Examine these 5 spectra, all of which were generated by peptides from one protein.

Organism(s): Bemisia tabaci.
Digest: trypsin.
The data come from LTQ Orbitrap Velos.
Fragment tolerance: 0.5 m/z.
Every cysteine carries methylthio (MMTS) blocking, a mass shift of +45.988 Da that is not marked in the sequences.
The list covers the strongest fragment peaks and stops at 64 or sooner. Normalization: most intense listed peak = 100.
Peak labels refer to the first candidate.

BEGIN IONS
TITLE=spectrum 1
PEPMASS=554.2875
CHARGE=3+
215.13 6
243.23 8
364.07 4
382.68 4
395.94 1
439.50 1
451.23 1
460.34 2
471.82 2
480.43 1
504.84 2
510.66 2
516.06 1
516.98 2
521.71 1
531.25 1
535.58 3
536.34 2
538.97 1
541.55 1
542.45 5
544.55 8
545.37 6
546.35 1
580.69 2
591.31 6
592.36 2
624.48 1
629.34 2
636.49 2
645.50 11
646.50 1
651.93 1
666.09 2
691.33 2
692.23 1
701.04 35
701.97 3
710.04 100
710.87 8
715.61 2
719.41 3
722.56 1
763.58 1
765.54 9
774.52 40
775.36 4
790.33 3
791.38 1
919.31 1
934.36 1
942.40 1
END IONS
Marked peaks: y5 (591.31); y6 +Q (719.41); y7 +A (790.33); y10^2 +KLE (580.69); y11^2 +E (645.50); y12^2 +E (710.04); y13^2 +E (774.52); b2 +IE (243.23); y12-H2O^2 (701.04); y13-H2O^2 (765.54); a2 (215.13); y5 13C (592.36); y7 13C (791.38)
Possible sequences:
1. IEEEKLEAQMELAK	99%

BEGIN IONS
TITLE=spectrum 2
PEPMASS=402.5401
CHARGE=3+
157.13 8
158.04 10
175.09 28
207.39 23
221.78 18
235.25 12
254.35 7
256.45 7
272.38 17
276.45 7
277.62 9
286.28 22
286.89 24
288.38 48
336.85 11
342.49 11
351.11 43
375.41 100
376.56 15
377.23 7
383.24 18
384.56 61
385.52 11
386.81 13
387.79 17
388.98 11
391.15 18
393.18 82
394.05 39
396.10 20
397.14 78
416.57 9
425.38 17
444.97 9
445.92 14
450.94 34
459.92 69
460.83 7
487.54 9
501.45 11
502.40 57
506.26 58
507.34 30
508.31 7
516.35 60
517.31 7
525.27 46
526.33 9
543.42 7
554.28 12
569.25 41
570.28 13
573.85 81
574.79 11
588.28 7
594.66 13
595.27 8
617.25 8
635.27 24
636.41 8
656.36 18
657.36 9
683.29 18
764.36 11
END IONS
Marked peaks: y1 +R (175.09); y2 +L (288.38); y3 +S (375.41); y4 +M (506.26); y5 +E (635.27); y6 +E (764.36); y8^2 +RE (525.27); b3^2 +RRE (221.78); b4^2 +E (286.28); b7^2 +EMS (459.92); b8^2 +L (516.35); y1-NH3 (158.04); y3 13C (376.56); y5 13C (636.41)
Possible sequences:
1. RREEEMSLR	99%

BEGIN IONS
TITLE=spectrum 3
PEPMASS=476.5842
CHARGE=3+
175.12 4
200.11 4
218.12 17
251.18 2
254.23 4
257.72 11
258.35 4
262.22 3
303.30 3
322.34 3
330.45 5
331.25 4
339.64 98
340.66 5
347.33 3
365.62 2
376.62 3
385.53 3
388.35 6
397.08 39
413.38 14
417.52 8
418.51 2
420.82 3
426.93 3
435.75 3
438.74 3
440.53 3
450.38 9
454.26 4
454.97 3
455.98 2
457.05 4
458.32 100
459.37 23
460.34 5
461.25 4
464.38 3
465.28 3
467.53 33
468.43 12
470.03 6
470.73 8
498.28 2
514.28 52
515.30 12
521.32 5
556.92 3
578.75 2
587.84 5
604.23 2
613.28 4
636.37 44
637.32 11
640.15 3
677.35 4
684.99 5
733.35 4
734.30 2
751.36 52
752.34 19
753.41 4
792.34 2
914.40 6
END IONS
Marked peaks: y1 +R (175.12); y2 +K (303.30); y4 +PN (514.28); y4^2 (257.72); y5 +Y (677.35); y6 +D (792.34); y6^2 (397.08); y7^2 +D (454.26); y10^2 +PVA (587.84); b2 +RP (254.23); b4 +PV (450.38); b5 +A (521.32); b7 +DD (751.36); b8 +Y (914.40); b7-H2O (733.35); b6 or y11^2 (636.37); p-H2O^3 (470.73); y4 13C (515.30); b7 13C (752.34)
Possible sequences:
1. RPPVADDYPNKR	99%

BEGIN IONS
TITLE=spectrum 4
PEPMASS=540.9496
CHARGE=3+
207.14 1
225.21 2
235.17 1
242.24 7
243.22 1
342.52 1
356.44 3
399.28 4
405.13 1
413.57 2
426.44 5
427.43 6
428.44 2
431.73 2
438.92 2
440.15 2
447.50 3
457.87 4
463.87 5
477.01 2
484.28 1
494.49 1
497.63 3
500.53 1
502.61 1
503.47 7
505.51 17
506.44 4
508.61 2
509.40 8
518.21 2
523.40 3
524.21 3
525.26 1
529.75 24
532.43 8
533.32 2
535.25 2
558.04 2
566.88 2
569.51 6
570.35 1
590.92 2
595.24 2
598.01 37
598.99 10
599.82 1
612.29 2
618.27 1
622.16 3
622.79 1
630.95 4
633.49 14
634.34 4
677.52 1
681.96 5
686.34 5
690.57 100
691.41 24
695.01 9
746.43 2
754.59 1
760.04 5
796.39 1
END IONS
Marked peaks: y10^2 (505.51); y11^2 +Q (569.51); y12^2 +G (598.01); y13^2 +A (633.49); y14^2 +N (690.57); b2 +LQ (242.24); b6 (612.29); b2-NH3 (225.21)
Possible sequences:
1. LQNAGQGRPPNAGQGR	99%

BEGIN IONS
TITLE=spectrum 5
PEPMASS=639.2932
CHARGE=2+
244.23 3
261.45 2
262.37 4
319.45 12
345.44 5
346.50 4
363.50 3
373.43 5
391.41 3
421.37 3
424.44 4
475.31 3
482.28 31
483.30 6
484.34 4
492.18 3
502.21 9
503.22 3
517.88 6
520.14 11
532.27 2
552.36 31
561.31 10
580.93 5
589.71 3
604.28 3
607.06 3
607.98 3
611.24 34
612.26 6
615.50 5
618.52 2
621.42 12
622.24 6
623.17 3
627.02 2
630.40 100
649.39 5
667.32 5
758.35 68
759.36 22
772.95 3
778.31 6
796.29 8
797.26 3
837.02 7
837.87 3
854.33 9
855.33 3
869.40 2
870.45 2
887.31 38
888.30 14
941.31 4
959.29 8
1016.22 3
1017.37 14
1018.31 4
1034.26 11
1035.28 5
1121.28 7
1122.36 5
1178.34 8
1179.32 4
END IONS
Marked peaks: y4 (482.28); y5 +E (611.24); y6 +F (758.35); y7 +E (887.31); y8 +F (1034.26); y9 +S (1121.28); y9^2 (561.31); y10 +G (1178.34); b5 (520.14); b6 +F (667.32); b7 +E (796.29); b8 +Y (959.29); y7-H2O (869.40); y8-NH3 (1017.37); y9-H2O^2 (552.36); b5-H2O (502.21); b7-H2O (778.31); b8-H2O (941.31); a5 (492.18); p-H2O^2 (630.40); y4 13C (483.30); b5-H2O 13C (503.22); y5 13C (612.26); y6 13C (759.36); b7 13C (797.26); y7 13C (888.30); y8-NH3 13C (1018.31); y8 13C (1035.28); y9 13C (1122.36); y10 13C (1179.32)
Possible sequences:
1. VGSFEFEYGSR	99%

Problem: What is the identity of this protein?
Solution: RRM domain-containing protein (BEMITA_LOCUS3558, A0A9P0A520).

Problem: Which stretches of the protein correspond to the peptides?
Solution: LQNAGQGRPPNAGQGR (77-92), VGSFEFEYGSR (337-347), IEEEKLEAQMELAK (368-381), RREEEMSLR (427-435), RPPVADDYPNKR (543-554).

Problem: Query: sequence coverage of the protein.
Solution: 62 of the 557 residues, or 11%.